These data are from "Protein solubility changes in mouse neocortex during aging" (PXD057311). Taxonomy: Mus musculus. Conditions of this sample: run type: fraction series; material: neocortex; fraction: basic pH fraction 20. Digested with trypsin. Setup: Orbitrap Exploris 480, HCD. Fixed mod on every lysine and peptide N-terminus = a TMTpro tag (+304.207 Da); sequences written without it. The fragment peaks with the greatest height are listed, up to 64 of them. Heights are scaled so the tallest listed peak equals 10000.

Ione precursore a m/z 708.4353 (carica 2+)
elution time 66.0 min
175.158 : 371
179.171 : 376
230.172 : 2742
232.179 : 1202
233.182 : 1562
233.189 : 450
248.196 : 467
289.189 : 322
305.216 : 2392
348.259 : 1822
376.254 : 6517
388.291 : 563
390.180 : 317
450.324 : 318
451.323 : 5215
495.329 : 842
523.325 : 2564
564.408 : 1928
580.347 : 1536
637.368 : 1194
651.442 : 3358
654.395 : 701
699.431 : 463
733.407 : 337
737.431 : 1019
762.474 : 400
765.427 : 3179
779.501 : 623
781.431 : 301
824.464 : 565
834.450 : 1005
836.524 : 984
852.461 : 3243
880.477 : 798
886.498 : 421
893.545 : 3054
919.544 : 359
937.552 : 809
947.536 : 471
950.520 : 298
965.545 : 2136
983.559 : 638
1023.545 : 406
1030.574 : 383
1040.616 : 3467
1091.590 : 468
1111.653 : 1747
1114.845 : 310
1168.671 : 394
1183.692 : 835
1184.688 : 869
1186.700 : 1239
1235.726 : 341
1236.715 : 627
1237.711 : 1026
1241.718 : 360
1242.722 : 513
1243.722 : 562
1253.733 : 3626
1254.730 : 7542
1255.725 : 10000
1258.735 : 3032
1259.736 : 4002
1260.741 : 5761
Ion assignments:
whole tag: 305.216
a1: 348.259
b1: 376.254
FGGQ internal: 390.180
y1: 451.323
a2: 495.329
b2: 523.325
y2: 564.408
b3: 580.347
b4: 637.368
y3: 651.442
precursor-18^2+: 699.431
a5: 737.431
y4-17: 762.474
b5: 765.427
y4: 779.501
a6: 824.464
b6-18: 834.450
y5: 836.524
b6: 852.461
y6: 893.545
a7: 937.552
b7-18: 947.536
b7: 965.545
y7: 1040.616
Call: AFGGQSLK
P(correct): 0.99
Other possibilities: none close
Molecular formula: C52[13C]14H108N12[15N]4O17
Precursor mass error: +9.2 ppm
Share of listed intensity explained: 47%
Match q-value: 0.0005
Species: Mus musculus
Observed mass: 1414.856 Da
Residues the ladder does not order: none